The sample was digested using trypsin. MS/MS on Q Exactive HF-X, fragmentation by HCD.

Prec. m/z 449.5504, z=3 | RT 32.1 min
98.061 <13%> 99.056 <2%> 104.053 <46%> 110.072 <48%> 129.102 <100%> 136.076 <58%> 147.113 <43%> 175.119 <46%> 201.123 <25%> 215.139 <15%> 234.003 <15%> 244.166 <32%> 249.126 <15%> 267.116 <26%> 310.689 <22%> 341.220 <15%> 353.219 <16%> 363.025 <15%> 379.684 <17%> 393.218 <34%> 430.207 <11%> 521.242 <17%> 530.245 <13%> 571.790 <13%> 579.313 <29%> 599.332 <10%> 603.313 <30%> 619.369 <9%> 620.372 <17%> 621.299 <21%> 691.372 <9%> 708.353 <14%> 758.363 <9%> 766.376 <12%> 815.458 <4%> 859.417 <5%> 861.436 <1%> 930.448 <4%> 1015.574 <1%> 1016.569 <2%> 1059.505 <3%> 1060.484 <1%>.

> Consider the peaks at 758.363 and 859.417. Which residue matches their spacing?
Gap of 101.054 observed, consistent with residue mass 101.048 for threonine (T).

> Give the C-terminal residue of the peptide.
Arginine [R].

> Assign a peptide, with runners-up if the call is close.
1. SSLEATHDMVTR, almost certain

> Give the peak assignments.
175.119	y1
621.299	y5
758.363	y6
379.684	y6++
859.417	y7
430.207	y7++
930.448	y8
1059.505	y9
530.245	y9++
521.242	y9-H2O++
104.053	imm(M)
110.072	imm(H)

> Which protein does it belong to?
Microtubule-actin cross-linking factor 1, isoforms 1/2/3/4 (Macf1, Q9QXZ0), residues 4129 to 4140.

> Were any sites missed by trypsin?
Missed sites: 0.

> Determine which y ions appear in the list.
y1, y5, y6, y7, y8 and y9.

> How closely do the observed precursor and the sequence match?
The calculated m/z is 449.5505, so the error is -0.2 ppm.